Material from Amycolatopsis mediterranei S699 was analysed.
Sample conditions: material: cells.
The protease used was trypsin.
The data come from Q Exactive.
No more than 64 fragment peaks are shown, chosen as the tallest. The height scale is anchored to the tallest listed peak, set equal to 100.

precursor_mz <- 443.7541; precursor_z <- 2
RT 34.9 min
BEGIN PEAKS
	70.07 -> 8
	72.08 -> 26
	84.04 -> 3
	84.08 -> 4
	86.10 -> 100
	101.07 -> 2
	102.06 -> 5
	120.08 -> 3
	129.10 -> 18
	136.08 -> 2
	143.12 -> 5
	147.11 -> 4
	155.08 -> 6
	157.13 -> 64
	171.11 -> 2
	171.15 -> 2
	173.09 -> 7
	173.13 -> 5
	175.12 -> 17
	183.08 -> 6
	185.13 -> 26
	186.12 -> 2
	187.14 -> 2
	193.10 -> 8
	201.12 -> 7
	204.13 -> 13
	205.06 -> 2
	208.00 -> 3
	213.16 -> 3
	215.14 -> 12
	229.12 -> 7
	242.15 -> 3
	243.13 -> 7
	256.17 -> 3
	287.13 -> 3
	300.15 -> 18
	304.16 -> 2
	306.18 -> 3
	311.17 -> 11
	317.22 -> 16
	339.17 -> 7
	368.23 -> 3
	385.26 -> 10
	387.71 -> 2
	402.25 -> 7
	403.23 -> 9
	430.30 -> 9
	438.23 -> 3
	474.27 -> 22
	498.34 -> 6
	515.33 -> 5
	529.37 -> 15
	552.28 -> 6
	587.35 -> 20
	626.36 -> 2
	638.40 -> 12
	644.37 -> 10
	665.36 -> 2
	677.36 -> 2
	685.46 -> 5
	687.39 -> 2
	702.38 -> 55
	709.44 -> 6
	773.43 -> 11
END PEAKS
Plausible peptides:
* ALDLAVER, probability 0.99
Mods: none; Molecular formula: C38H67N11O13; Calculated monoisotopic mass: 885.4920 Da; Share of listed intensity explained: 58%; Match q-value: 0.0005
Peak annotations: 72.08 immonium V, 84.04 immonium E-H2O, 86.10 immonium L/I, 102.06 immonium E, 143.12 int AV-CO, 157.13 a2+, 171.11 int AV, 175.12 y1+, 185.13 b2+, 201.12 int LD-CO, 229.12 int LD, 287.13 y2-NH3+, 300.15 b3+, 304.16 y2+, 403.23 y3+, 474.27 y4+, 587.35 y5+, 702.38 y6+
Probable co-eluting peptide: EAGVVILGK, 2+, precursor 443.27. Ions: 147.11 y1+, 204.13 y2+, 317.22 y3+, 430.30 y4+, 529.37 y5+, 685.46 y7+